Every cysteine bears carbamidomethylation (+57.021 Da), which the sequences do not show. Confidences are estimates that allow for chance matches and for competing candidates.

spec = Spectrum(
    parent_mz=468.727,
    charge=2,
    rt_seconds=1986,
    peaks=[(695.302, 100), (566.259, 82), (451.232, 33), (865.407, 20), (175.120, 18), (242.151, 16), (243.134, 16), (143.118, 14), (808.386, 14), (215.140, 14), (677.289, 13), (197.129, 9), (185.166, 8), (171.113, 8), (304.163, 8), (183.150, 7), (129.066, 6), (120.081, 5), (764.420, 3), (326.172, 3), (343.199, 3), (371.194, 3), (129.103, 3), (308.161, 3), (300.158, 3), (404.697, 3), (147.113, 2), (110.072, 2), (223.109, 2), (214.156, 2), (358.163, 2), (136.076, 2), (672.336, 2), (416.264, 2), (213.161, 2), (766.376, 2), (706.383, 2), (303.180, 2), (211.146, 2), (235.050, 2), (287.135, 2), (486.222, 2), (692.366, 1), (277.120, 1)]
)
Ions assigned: y1 175.120, y2 304.163, y3 451.232, y4 566.259, y5 695.302, y6 808.386, y6++ 404.697, y7 865.407, b2 129.066, b3 242.151, b4 371.194, b5 486.222, y2-NH3 287.135, y5-H2O 677.289, a3 214.156, a4 343.199, internal GL-CO 143.118, internal GL 171.113, internal LE-CO 215.140, internal LE 243.134, internal FE 277.120, internal GLE 300.158, internal LED 358.163, immonium F 120.081
Sequences that fit:
1. AGLEDFER	99%
Modifications: none
Chemical formula: C40H61N11O15
Calculated monoisotopic mass: 935.4349 Da
Cleavages seen: 7 of 7
Organism: Homo sapiens

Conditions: Derived from Homo sapiens. Fragmentation mode: HCD.